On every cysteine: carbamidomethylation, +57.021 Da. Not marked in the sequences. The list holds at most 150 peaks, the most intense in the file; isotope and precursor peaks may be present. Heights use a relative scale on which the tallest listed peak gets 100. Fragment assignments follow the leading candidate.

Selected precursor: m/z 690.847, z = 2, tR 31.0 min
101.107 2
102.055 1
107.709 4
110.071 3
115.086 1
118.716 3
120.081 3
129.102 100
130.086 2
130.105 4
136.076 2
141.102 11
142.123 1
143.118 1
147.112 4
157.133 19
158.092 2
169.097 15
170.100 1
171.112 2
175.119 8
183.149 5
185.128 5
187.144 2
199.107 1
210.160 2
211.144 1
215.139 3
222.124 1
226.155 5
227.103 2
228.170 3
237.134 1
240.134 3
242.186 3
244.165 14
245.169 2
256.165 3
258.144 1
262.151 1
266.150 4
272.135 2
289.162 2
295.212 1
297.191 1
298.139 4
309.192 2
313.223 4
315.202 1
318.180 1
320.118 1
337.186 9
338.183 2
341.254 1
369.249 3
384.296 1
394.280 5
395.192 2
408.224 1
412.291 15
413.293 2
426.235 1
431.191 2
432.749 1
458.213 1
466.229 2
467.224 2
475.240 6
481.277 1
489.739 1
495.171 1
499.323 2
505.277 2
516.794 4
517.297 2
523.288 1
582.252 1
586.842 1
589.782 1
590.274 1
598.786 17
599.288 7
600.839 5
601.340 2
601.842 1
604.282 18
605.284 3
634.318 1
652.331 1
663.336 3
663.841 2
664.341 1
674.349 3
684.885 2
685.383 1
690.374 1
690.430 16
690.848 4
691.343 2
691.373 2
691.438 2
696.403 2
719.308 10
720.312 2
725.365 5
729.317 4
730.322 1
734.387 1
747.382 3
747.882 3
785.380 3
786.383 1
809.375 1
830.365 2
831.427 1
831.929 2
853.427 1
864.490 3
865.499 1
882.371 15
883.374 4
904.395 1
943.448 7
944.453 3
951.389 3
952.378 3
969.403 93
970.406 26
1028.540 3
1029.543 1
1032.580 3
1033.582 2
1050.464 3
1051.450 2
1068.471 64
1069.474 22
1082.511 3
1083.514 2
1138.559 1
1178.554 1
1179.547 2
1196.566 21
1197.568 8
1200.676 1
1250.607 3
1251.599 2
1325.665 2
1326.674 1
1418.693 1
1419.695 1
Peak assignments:
| m/z | ion |
|---|---|
| 175.119 | y1 +R |
| 289.162 | y2 +N |
| 475.240 | y3 +W |
| 604.282 | y4 +E |
| 719.308 | y5 +D |
| 882.371 | y6 +Y |
| 969.403 | y7 +S |
| 1068.471 | y8 +V |
| 1196.566 | y9 +K |
| 598.786 | y9^2 |
| 185.128 | b2 +AI |
| 313.223 | b3 +K |
| 412.291 | b4 +V |
| 499.323 | b5 +S |
| 158.092 | y1-17 |
| 272.135 | y2-17 |
| 458.213 | y3-17 |
| 951.389 | y7-18 |
| 952.378 | y7-17 |
| 1050.464 | y8-18 |
| 1051.450 | y8-17 |
| 1178.554 | y9-18 |
| 1179.547 | y9-17 |
| 589.782 | y9-18^2 |
| 590.274 | y9-17^2 |
| 295.212 | b3-18 |
| 394.280 | b4-18 |
| 157.133 | a2 |
| 384.296 | a4 |
| 690.848 | p^2 |
| 228.170 | int(KV) |
| 242.186 | int(IK) |
| 297.191 | int(KVS-18) |
| 315.202 | int(KVS) |
| 341.254 | int(IKV) |
| 495.171 | int(SYDE) |
| 101.107 | imm. K |
| 102.055 | imm. E |
| 136.076 | imm. Y |
| 413.293 | b4 isotope |
| 599.288 | y9^2 isotope |
| 605.284 | y4 isotope |
| 720.312 | y5 isotope |
| 883.374 | y6 isotope |
| 970.406 | y7 isotope |
| 1069.474 | y8 isotope |
| 1197.568 | y9 isotope |
Best hit: AIKVSYDEWNR
Probability correct: 0.99
Formula: C62H93N17O19; Calculated mass: 1379.6834 Da; Bonds covered: 9 of 10; Source protein: Glycogen debranching enzyme (AGL, P35573); Position in protein: 1319-1329; Taxon: Homo sapiens; Residues the ladder does not order: A1-I2

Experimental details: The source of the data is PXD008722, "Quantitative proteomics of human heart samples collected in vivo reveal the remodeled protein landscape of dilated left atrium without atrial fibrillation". Sample: Homo sapiens. Sample details: material: right atrium biopsy; clinical group: mitral valve regurgitation; fraction: 3. Digestion: trypsin. The instrument was Q Exactive, and the fragmentation method was HCD.